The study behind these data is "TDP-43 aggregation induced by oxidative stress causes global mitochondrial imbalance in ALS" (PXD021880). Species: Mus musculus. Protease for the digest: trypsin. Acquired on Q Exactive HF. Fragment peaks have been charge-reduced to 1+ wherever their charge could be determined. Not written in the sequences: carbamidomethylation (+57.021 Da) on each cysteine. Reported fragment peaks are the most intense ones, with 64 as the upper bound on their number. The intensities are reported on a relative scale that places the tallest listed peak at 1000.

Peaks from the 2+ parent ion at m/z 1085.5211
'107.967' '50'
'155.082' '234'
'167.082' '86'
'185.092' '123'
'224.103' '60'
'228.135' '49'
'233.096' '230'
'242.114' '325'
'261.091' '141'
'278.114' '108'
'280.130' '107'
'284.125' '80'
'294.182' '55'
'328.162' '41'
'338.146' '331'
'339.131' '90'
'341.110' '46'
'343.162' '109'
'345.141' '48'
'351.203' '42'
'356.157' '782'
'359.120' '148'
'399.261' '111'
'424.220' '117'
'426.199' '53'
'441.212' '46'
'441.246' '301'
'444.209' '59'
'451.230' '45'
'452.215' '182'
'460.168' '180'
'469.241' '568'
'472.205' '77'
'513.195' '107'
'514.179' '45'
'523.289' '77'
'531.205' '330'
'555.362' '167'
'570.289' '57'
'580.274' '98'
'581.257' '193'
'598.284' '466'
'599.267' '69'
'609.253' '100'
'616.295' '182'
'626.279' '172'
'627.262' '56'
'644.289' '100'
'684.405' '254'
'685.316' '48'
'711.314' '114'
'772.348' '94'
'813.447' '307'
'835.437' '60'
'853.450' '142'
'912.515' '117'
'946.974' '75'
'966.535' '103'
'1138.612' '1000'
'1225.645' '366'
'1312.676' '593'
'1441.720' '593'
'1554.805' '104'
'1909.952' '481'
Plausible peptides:
* EMPGSNIESSPEVEERPAVL: secure
Mods: none; Chemical formula: C91H148N24O35S; Matched intensity: 59%; Cleavages seen: 11 of 19; Organism: Mus musculus; Neutral mass: 2169.028 Da; Termini: one end was not made by the enzyme; Stretches of unproven order: E1-M2, P3-N6, P11-E12, P17-L20
Peaks accounted for:
399.261 → y4
555.362 → y5
684.405 → y6
813.447 → y7
912.515 → y8
1138.612 → y10
1225.645 → y11
1312.676 → y12
1441.720 → y13
1554.805 → y14
1909.952 → y18
261.091 → b2
946.974 → y18-NH3 2+
711.314 → b7-H2O
233.096 → a2
224.103 → int PGS-H2O
242.114 → int PGS
356.157 → int PGSN
444.209 → int SNIE
469.241 → int PGSNI
598.284 → int PGSNIE